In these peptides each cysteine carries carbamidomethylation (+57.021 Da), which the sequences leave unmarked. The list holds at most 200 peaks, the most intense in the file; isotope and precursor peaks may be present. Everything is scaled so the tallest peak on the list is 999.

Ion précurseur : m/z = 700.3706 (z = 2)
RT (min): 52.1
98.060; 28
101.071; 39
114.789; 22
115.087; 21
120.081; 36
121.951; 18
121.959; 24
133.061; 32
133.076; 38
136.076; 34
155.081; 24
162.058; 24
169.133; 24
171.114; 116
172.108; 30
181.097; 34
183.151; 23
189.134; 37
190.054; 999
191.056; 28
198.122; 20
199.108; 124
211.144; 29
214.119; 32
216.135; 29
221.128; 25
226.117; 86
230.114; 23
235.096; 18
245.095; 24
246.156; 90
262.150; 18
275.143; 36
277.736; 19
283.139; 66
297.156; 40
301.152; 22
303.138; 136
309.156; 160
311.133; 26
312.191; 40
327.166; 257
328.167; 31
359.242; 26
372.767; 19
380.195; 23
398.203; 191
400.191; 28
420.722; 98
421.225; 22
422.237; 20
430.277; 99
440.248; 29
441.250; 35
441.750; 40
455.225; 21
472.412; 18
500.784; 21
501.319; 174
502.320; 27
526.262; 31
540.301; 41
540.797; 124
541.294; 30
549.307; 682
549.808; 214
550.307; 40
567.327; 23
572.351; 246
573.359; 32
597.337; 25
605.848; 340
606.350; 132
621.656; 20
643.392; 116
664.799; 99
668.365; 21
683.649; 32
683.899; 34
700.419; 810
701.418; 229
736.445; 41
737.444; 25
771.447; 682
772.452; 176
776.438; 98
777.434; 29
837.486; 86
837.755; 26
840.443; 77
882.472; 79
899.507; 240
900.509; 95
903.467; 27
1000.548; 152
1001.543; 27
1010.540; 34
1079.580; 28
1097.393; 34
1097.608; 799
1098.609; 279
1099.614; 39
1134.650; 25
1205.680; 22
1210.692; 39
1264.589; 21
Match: [Acetyl]-M[Oxidation]LPTQAGAAAALGR[Methyl]
Probability correct: 99%
Formula: C59H102N18O19S
Monoisotopic mass: 1398.7289 Da
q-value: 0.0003
From protein: Serum response factor (SRF, P11831)
Organism: Homo sapiens
Measured neutral mass: 1398.727 Da
Stretches of unproven order: A6-G7
Assignments:
y1	189.13
y2	246.16
y3	359.24
y4	430.28
y5	501.32
y6	572.35
y7	643.39
y9	771.45
y10	899.51
y11	1000.55
y11++	500.78
y12	1097.61
y12++	549.31
y13	1210.69
y13++	605.85
b1	190.05
b2	303.14
b3	400.19
y1-NH3	172.11
y10-NH3	882.47
y10-NH3++	441.75
y12-H2O++	540.30
y12-NH3++	540.80
y13-NH3++	597.34
a1	162.06
a2	275.14
LG internal	171.11
PT-H2O internal	181.10
LP-CO internal	183.15
PT internal	199.11
LP internal	211.14
AAA internal	214.12
TQ internal	230.11
TQA-H2O internal	283.14
TQA internal	301.15
PTQ-H2O internal	309.16
LPT internal	312.19
PTQ internal	327.17
PTQA internal	398.20
LPTQ internal	440.25
PTQAG internal	455.23
PTQAGA internal	526.26
imm Q	101.07
b1 isotope	191.06
PTQ internal isotope	328.17
y5 isotope	502.32
y12-NH3++ isotope	541.29
y12++ isotope	549.81
y12++ 2nd isotope	550.31
y6 isotope	573.36
y13++ isotope	606.35
y9 isotope	772.45
y10 isotope	900.51
y11 isotope	1001.54
y12 isotope	1098.61
y12 2nd isotope	1099.61

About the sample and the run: Sample from Homo sapiens. The sample was digested using trypsin. Which fragmentation method? HCD.